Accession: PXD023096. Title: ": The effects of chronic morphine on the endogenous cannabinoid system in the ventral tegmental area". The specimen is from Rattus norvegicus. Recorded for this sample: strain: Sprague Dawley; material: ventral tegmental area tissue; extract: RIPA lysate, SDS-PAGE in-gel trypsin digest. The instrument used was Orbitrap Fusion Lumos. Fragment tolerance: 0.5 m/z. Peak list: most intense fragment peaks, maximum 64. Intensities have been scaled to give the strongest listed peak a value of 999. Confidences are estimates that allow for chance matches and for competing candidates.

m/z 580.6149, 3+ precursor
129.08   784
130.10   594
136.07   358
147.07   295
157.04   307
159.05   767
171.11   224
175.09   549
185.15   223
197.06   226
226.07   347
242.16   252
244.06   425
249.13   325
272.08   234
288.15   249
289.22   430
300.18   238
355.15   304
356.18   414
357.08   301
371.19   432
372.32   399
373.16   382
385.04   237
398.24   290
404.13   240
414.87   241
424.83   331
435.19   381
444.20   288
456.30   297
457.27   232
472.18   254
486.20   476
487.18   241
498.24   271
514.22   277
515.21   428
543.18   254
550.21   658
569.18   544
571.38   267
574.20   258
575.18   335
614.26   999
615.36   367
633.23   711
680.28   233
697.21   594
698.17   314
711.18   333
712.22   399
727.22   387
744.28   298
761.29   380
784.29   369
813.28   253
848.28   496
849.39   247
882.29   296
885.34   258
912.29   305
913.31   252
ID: DKEVAALTSQM[Oxidation]DM[Oxidation]LR (0.99)
Molecular formula: C70H122N20O27S2; Calculated mass: 1738.8230 Da; Precursor mass error: -0.1 ppm; Explained intensity: 35%; Protein's organism: Rattus norvegicus; Precursor neutral mass: 1738.823 Da
Marked peaks: 175.09 [y1], 288.15 [y2], 435.19 [y3], 550.21 [y4], 697.21 [y5], 912.29 [y7], 813.28 [y14^2], 244.06 [b2], 472.18 [b4], 543.18 [b5], 272.08 [b5^2], 614.26 [b6], 414.87 [b8^2], 157.04 [y1-18], 680.28 [y5-17], 498.24 [y8-18^2], 226.07 [b2-18], 444.20 [a4], 355.15 [b3-18 or b7-18^2], 727.22 [b13^2 or b7], 615.36 [b6 iso1], 698.17 [y5 iso1]